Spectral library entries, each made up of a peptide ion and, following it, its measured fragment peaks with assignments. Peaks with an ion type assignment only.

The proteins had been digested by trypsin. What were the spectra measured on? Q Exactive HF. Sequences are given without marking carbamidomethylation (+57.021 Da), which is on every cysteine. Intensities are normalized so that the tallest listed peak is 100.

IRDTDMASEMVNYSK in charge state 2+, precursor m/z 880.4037
picco 129.102: 45 "y1-H2O+"
picco 130.086: 30 "y1-NH3+"
picco 136.076: 75 "imm Y"
picco 147.113: 46 "y1+"
picco 199.071: 5 "int. DT-H2O"
picco 214.118: 12 "int. VN"
picco 216.134: 20 "y2-H2O+"
picco 217.081: 7 "int. DT"
picco 223.108: 5 "int. YS-CO"
picco 233.092: 5 "int. YS-H2O"
picco 234.145: 81 "y2+"
picco 250.118: 12 "int. NY-CO"
picco 251.101: 6 "int. YS"
picco 253.166: 15 "b2-NH3+"
picco 270.193: 7 "b2+"
picco 278.113: 13 "int. NY"
picco 345.157: 7 "int. MVN"
picco 348.121: 9 "int. TDM"
picco 385.219: 10 "b3+"
picco 397.208: 44 "y3+"
picco 436.699: 7 "b8-H2O++"
picco 494.226: 16 "y4-NH3+"
picco 501.221: 21 "b9-H2O++"
picco 510.225: 14 "b9++"
picco 511.251: 44 "y4+"
picco 575.750: 8 "b10++"
picco 601.293: 62 "b5+"
picco 610.321: 15 "y5+"
picco 732.335: 14 "b6+"
picco 741.355: 9 "y6+"
picco 763.832: 9 "b13++"
picco 803.373: 22 "b7+"
picco 871.403: 9 "parent-H2O++"
picco 871.896: 17 "parent-NH3++"
picco 890.401: 14 "b8+"
picco 957.434: 7 "y8+"
picco 991.446: 14 "a9+"
picco 1001.435: 5 "b9-H2O+"
picco 1019.445: 100 "b9+"
picco 1122.495: 20 "a10+"
picco 1150.486: 71 "b10+"
picco 1159.505: 13 "y10+"
picco 1221.559: 48 "a11+"
picco 1249.557: 43 "b11+"
picco 1335.603: 12 "a12+"
picco 1363.596: 58 "b12+"
picco 1498.666: 29 "a13+"
picco 1526.662: 11 "b13+"
picco 1613.676: 7 "b14+"
Estimated confidence: 99%

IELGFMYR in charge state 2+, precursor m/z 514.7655
picco 84.045: 3 "imm E-H2O"
picco 86.097: 100 "imm L/I"
picco 102.055: 5 "imm E"
picco 104.053: 3 "imm M"
picco 120.081: 12 "imm F"
picco 136.075: 6 "imm Y"
picco 143.117: 2 "int. LG-CO"
picco 158.092: 2 "y1-NH3+"
picco 171.112: 2 "int. LG"
picco 175.119: 10 "y1+"
picco 215.139: 29 "a2+"
picco 225.123: 1 "b2-H2O+"
picco 243.133: 18 "b2+"
picco 300.155: 1 "int. ELG"
picco 318.180: 3 "int. LGF"
picco 321.155: 5 "y2-NH3+"
picco 336.136: 2 "int. GFM"
picco 338.180: 2 "y2+"
picco 452.195: 2 "y3-NH3+"
picco 469.223: 3 "y3+"
picco 616.289: 3 "y4+"
picco 673.311: 15 "y5+"
picco 786.395: 20 "y6+"
picco 897.431: 1 "y7-H2O+"
picco 915.431: 5 "y7+"
Estimated confidence: 99%

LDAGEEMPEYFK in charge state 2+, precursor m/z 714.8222
picco 101.071: 11 "int. AG-CO"
picco 102.055: 14 "imm E"
picco 104.053: 6 "imm M"
picco 120.081: 21 "imm F"
picco 129.066: 15 "int. AG"
picco 129.102: 26 "y1-H2O+"
picco 130.086: 11 "y1-NH3+"
picco 136.076: 25 "imm Y"
picco 147.113: 29 "y1+"
picco 159.076: 17 "int. DA-CO"
picco 187.071: 35 "int. DA"
picco 199.108: 7 "int. PE-CO"
picco 201.123: 48 "a2+"
picco 227.102: 37 "int. PE"
picco 229.118: 96 "b2+"
picco 241.081: 5 "int. EE-H2O"
picco 244.092: 13 "int. DAG"
picco 258.107: 13 "int. AGE"
picco 259.091: 8 "int. EE"
picco 276.168: 8 "y2-H2O+"
picco 294.180: 27 "y2+"
picco 298.101: 4 "int. GEE-H2O"
picco 300.157: 9 "b3+"
picco 316.113: 17 "int. GEE"
picco 358.143: 5 "int. EMP"
picco 387.152: 8 "int. AGEE"
picco 390.167: 39 "int. PEY"
picco 457.243: 36 "y3+"
picco 521.206: 4 "int. MPEY"
picco 537.234: 11 "int. PEYF"
picco 586.284: 6 "y4+"
picco 665.330: 6 "y5-H2O+"
picco 683.339: 100 "y5+"
picco 814.381: 25 "y6+"
picco 925.414: 7 "y7-H2O+"
picco 943.419: 15 "y7+"
picco 1072.467: 6 "y8+"
picco 1129.483: 17 "y9+"
picco 1200.526: 10 "y10+"
picco 1315.555: 7 "y11+"
Estimated confidence: 99%